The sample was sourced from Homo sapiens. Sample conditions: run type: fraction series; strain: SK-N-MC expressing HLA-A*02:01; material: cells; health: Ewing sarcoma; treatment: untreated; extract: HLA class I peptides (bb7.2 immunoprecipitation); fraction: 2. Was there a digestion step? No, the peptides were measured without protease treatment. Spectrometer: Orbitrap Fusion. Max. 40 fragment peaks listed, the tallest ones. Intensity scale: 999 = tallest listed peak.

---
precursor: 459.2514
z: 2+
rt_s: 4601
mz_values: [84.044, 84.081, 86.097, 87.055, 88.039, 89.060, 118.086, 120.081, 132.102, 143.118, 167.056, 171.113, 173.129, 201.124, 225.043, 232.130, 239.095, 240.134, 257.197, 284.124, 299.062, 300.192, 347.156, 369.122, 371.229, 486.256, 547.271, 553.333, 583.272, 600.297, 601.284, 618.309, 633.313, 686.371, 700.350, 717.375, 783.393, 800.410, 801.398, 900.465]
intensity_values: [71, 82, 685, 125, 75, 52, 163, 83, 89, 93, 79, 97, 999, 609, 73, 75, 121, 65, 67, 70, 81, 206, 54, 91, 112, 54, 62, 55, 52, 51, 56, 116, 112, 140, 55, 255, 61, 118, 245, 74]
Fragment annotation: y1 (118.086), y2 (232.130), y3 (347.156), y5 (547.271), y6 (618.309), y7 (717.375), b2 (201.124), b3 (300.192), b4 (371.229), b7 (686.371), b8 (800.410), y6-H2O (600.297), y6-NH3 (601.284), y7-NH3 (700.350), b6-H2O (553.333), b8-NH3 (783.393), a2 (173.129), int VA-CO (143.118), int VA (171.113), L/I immonium (86.097), N immonium (87.055), D immonium (88.039)
Candidates:
1. SLVASLDNV, probability 99%
Formula: C39H68N10O15
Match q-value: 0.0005
Taxon: Homo sapiens
Neutral mass: 916.488 Da
Order not shown by the fragments: S1-L2, S5-L6